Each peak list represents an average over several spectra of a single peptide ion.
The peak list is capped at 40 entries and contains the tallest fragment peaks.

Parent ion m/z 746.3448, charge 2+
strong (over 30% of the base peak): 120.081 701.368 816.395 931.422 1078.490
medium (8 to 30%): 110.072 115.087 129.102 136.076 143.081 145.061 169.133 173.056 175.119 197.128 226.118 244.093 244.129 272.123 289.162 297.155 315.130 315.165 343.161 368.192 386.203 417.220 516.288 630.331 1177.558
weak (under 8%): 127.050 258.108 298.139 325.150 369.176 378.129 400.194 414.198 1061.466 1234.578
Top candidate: AAN[Deamidated]GVFDDANVQNR
Assignment confidence: confident, 99%
Other possibilities: n/a
Calculated monoisotopic mass: 1490.6750 Da
Explained intensity: 79%
Ions assigned: 115.087 [a2], 120.081 [F immonium], 143.081 [b2], 145.061 [internal N[Deamidated]G-CO], 173.056 [internal N[Deamidated]G], 175.119 [y1], 244.093 [internal AN[Deamidated]G], 258.108 [b3], 272.123 [internal N[Deamidated]GV], 289.162 [y2], 315.130 [b4], 343.161 [internal AN[Deamidated]GV], 378.129 [internal FDD], 386.203 [a5], 400.194 [y3-NH3], 414.198 [b5], 417.220 [y3], 516.288 [y4], 630.331 [y5], 701.368 [y6], 816.395 [y7], 931.422 [y8], 1061.466 [y9-NH3], 1078.490 [y9], 1177.558 [y10], 1234.578 [y11]

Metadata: Sample: Escherichia coli. Peptide fragmentation: HCD.